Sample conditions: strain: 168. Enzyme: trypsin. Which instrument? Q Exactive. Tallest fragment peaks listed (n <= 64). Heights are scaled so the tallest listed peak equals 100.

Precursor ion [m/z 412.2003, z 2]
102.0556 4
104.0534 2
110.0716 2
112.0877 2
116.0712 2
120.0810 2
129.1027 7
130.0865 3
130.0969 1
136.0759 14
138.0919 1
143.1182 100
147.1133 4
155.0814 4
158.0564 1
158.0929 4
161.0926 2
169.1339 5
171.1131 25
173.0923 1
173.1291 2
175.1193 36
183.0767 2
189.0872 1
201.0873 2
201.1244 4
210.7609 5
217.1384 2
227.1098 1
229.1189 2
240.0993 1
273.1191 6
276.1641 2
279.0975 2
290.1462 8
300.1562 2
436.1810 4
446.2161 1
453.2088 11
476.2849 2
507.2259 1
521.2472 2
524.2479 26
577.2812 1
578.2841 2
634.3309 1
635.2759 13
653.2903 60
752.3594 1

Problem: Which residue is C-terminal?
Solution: R = arginine.

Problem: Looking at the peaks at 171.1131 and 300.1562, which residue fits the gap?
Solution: Gap of 129.0431 observed, consistent with residue mass 129.0426 for glutamate (E).

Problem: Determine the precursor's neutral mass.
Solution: 822.386 Da; that is (m/z − 1.00728) times 2.

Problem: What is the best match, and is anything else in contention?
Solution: AVEAYDR
Assignment confidence: confident

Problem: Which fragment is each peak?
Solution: 102.0556 [Imm-E], 112.0877 [Imm-R-NH3], 136.0759 [Imm-Y], 143.1182 [a2], 158.0929 [y1-NH3], 171.1131 [b2], 173.0923 [int(EA-CO)], 175.1193 [y1], 183.0767 [int(EA-H2O)], 201.0873 [int(EA)], 201.1244 [int(VE-CO)], 229.1189 [int(VE)], 273.1191 [y2-NH3], 279.0975 [int(YD)], 290.1462 [y2], 300.1562 [b3], 436.1810 [y3-NH3], 453.2088 [y3], 507.2259 [y4-NH3], 524.2479 [y4], 635.2759 [y5-H2O], 653.2903 [y5], 752.3594 [y6]

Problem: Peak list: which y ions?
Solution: y1, y2, y3, y4, y5 and y6.